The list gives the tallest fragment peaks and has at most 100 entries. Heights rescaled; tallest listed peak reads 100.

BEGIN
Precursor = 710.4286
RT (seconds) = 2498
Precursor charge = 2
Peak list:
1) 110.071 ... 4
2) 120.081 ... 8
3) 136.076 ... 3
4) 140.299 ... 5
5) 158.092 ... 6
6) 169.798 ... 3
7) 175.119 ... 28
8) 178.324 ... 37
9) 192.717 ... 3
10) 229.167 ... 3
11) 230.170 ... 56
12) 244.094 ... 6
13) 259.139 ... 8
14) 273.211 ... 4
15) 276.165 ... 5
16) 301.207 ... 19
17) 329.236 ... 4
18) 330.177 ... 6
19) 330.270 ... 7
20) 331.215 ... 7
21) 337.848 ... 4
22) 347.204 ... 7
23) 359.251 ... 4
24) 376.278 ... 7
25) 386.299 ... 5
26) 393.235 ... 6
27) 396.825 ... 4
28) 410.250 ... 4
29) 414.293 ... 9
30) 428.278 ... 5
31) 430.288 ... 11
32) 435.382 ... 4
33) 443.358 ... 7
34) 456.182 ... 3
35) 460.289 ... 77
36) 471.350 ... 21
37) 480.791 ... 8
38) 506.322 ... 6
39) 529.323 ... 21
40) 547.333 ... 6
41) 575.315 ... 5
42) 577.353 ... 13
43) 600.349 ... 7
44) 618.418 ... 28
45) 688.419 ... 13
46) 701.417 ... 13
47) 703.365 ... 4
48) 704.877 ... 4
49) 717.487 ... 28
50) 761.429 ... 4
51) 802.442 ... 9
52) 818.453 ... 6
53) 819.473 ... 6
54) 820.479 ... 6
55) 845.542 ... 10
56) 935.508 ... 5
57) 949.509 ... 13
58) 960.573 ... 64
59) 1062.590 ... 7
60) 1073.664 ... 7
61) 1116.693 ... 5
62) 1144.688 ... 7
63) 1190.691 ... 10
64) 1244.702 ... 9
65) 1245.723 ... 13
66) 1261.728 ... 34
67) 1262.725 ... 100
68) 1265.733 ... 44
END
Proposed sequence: K[TMT6plex]LFVQDLATR
Posterior probability: 85%
Competing matches: [TMT6plex]-KLFVQDLATR - 15%
Too few site-determining ions to place the modification firmly.
Modifications: a TMT 6/10/11-plex tag on K1; Formula: C62[13C]4H111N16[15N]O17; Precursor mass error: -1.5 ppm; Matched intensity: 49%; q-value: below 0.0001; Protein match: Kinesin-1 heavy chain (KIF5B, P33176); Residues: 801-810; Neutral mass: 1418.843 Da
Fragment matches, assuming the first:
mz,ion
120.08,F immonium
158.09,y1-NH3
175.12,y1
230.17,tag ion
244.09,internal QD
259.14,y2-NH3
276.17,y2
330.18,y3-NH3
330.27,a1
347.20,y3
443.36,a2
460.29,y4
471.35,b2
480.79,b6²⁺
575.32,y5
618.42,b3
701.42,prec-H2O²⁺
703.37,y6
717.49,b4
802.44,y7
845.54,b5
949.51,y8
960.57,b6
1062.59,y9
1073.66,b7
1116.69,a8
1144.69,b8

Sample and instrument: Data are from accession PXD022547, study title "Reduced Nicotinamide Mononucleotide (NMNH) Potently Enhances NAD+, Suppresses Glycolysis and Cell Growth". Organism: Homo sapiens. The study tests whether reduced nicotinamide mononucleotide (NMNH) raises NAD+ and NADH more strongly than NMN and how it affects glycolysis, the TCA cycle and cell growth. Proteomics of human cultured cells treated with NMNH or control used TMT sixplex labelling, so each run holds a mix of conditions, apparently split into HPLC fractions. Sample conditions: material: cultured cells. Cleaved with trypsin. The spectra come from Orbitrap Fusion Lumos, and fragmentation was by HCD.